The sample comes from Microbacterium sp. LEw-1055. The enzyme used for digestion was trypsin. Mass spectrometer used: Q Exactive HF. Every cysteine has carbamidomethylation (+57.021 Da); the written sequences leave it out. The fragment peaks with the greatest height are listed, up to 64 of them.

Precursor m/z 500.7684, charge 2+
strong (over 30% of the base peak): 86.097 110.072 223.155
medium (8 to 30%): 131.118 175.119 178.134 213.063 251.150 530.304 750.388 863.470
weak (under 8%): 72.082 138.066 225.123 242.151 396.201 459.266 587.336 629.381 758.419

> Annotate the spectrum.
175.119 [y1 +R] | 587.336 [y6] | 750.388 [y7 +Y] | 863.470 [y8 +I] | 251.150 [b2 +HI] | 396.201 [b3-H2O] | 223.155 [a2] | 242.151 [int(AIG)] | 86.097 [imm. L/I] | 110.072 [imm. H]

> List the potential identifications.
HIYAIGGNR (0.95) or HIYALGGNR (0.05)
Mass alone cannot separate the I and L versions.